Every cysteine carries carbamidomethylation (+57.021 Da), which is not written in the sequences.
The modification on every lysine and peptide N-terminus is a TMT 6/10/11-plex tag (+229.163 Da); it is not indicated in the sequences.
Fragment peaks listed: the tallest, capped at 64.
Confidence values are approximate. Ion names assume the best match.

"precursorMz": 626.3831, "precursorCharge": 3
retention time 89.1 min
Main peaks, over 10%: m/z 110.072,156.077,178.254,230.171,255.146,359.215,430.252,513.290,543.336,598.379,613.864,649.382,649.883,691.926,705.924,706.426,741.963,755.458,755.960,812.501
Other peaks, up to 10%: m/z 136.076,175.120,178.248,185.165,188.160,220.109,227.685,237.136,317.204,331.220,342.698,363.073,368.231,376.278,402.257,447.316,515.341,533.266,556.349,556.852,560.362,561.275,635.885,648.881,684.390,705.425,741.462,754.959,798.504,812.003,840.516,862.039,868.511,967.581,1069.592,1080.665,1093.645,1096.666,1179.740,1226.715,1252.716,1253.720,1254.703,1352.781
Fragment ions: 156.077 is y1 +H, 255.146 is y2 +V, 368.231 is y3 +L, 359.215 is b1 +E, 430.252 is b2 +A, 543.336 is b3 +I, 556.349 is b6++ +PNK, 1226.715 is b7 +D, 613.864 is b7++, 649.382 is b8++ +A, 705.924 is b9++ +L, 755.458 is b10++ +V, 812.003 is b11++ +L, 237.136 is y2-H2O, 331.220 is a1, 402.257 is a2, 515.341 is a3, 684.390 is internal PNKD, 868.511 is internal PNKDAL, 110.072 is Imm-H, 230.171 is cleaved tag, 556.852 is b6++ isotope, 649.883 is b8++ isotope, 706.426 is b9++ isotope
Peptide matches:
- EAIPNKDALVLVH (confidence 99%)
Modified residues: only the fixed ones | Explained intensity: 66% | Bond coverage: 10 of 12 | Protein match: Rhodanese domain protein (Dhaf_1513, B8FP40) | Protein positions: 246-258 | Protein's organism: Desulfitobacterium hafniense | Measured neutral mass: 1876.127 Da | Residues the ladder does not order: P4-K6

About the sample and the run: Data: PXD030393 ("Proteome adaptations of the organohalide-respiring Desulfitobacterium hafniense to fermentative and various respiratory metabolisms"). Organism of origin: Desulfitobacterium hafniense DCB-2. Sample conditions: strain: DCB-2; material: cells; extract: OFF-Gel peptide fraction; fraction: 04. Digestion of the proteins employed trypsin. Precursors were fragmented using HCD; instrument: Orbitrap Fusion Lumos.